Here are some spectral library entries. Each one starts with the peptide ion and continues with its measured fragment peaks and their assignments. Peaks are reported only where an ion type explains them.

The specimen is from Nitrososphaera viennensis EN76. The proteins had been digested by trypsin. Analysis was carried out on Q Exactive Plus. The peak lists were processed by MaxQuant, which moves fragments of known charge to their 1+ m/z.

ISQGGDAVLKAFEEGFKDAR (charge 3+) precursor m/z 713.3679
171.1137, 4 [internal-AV]; 173.1284, 24 [a2]; 175.1190, 8 [y1]; 183.1132, 3 [b2-H2O]; 185.1655, 20 [internal-VL-CO]
186.0878, 3 [internal-QG]; 198.0885, 2 [internal-SQ-H2O]; 200.1404, 2 [internal-KA]; 201.1239, 21 [b2]; 213.1595, 37 [internal-VL]
216.0978, 17 [internal-SQ]; 229.1293, 1 [y2-NH3]; 242.1869, 7 [internal-LK]; 246.1561, 100 [y2]; 301.1139, 10 [internal-GGDA]
311.1710, 8 [b3-H2O]; 343.1636, 3 [internal-GDAV]; 358.1340, 2 [internal-QGGD]; 361.1849, 4 [y3]; 485.2768, 2 [b10++]
489.2781, 4 [y4]; 549.7596, 2 [y9++]; 693.3713, 20 [y6]; 728.3519, 2 [b8]; 822.4127, 21 [y7]
848.4348, 2 [y15++]; 876.9505, 3 [y16++]; 951.4540, 9 [y8]; 1098.5212, 34 [y9]; 1169.5609, 63 [y10]
1297.6582, 18 [y11]; 1410.7389, 20 [y12]; 1580.8412, 18 [y14]; 1809.9137, 97 [y17]; 1920.9509, 58 [y18-NH3]
1937.9620, 18 [y18]; 2025.0070, 59 [y19]
Confidence: 0.99

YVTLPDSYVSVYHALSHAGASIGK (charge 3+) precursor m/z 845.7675
187.1440, 15 [internal-TL-CO]; 201.1234, 2 [internal-VT]; 204.1345, 5 [y2]; 213.0871, 4 [internal-PD]; 215.1392, 4 [internal-TL]
235.1440, 75 [a2]; 263.1391, 49 [b2]; 282.1088, 2 [internal-PDS-H2O]; 300.1191, 9 [internal-PDS]; 317.2175, 1 [y3]
346.1760, 49 [b3-H2O]; 350.1710, 2 [internal-SYV]; 364.1865, 51 [b3]; 404.2495, 6 [y4]; 449.2741, 3 [a4]
459.2592, 10 [b4-H2O]; 463.1807, 8 [internal-PDSY]; 477.2709, 1 [b4]; 532.3097, 7 [y6]; 562.2511, 8 [internal-PDSYV]
603.3452, 7 [y7]; 649.2822, 1 [internal-PDSYVS]; 740.4036, 5 [y8]; 749.3936, 4 [y15++]; 827.4343, 11 [y9]
923.9719, 5 [y18++]; 940.5250, 8 [y10]; 1011.5585, 13 [y11]; 1148.6189, 15 [y12]; 1311.6848, 22 [y13]
1410.7299, 1 [y14]; 1497.7740, 21 [y15]; 1596.8401, 2 [y16]; 1961.9651, 3 [y19]; 2041.0219, 10 [y20-H2O]
2059.0254, 100 [y20]; 2172.1113, 5 [y21]; 2273.1479, 19 [y22]
Confidence: 0.99

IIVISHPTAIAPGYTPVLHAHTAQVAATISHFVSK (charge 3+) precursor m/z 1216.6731
300.1909, 2 [internal-VIS]; 326.2448, 29 [b3]; 333.2120, 2 [y3]; 372.1667, 3 [internal-SHF]; 419.1906, 3 [internal-PGYT]
439.3278, 6 [b4]; 454.2635, 2 [internal-PTAIA]; 480.2808, 13 [y4]; 508.3494, 8 [b5-H2O]; 526.3603, 8 [b5]
617.3333, 3 [y5]; 635.4229, 16 [a6]; 645.4075, 36 [b6-H2O]; 663.4183, 34 [b6]; 704.3738, 14 [y6]
914.5525, 2 [b9-H2O]; 918.5034, 5 [y8]; 932.5582, 8 [b9]; 989.5312, 2 [y9]; 1045.6459, 18 [b10]
1060.5747, 11 [y10]; 1116.6787, 28 [b11]; 1159.6294, 2 [y11]; 1211.0201, 6 [p-NH3+++]; 1266.6627, 18 [y24++]
1287.7144, 3 [y12]; 1459.7920, 10 [y14]; 1507.8201, 3 [b30-NH3++]; 1516.8448, 3 [b15-H2O]; 1534.8823, 2 [b15]
1596.8518, 18 [y15]; 1667.8890, 13 [y16]; 1804.9320, 8 [y17]; 1844.0334, 2 [b18]; 2052.1560, 8 [b20]
2114.1526, 4 [y20]; 2489.3452, 4 [b24]; 2603.3811, 15 [y25]; 2967.5962, 9 [y29-H2O]; 2985.5908, 100 [y29]
Confidence: 0.99